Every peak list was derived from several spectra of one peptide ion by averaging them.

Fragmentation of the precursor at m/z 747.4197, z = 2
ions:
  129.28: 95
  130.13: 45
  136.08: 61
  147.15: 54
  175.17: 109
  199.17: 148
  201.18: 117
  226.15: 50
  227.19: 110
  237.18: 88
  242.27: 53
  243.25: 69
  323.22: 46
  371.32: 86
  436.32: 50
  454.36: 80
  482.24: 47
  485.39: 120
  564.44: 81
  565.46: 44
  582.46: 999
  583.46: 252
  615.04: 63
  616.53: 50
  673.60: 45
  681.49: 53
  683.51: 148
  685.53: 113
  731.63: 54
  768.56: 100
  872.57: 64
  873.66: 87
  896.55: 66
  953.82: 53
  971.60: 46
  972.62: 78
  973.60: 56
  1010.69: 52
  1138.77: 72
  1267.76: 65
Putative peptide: ILEGANQSVPPQLK
ID confidence: 0.99
Other contenders: none close
Mods: none
Monoisotopic mass: 1492.8249 Da
Explained intensity: 61%
Order not shown by the fragments: G4-A5, P11-L13
Explained peaks:
ion	m/z
y5	582.46
y5 isotope	583.46
a2	199.17
y4	485.39
b2	227.19
y7	768.56
y1-18	129.28
y3-17	371.32
y5-18	564.44
y11	1138.77
y2-17	243.25
y8	896.55
y12	1267.76
y1	147.15
y6	681.49
y2-18	242.27
y9	1010.69

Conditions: The sample comes from Zea mays. Fragmentation by HCD. Fragment masses are of low resolution, good to about 0.5 m/z.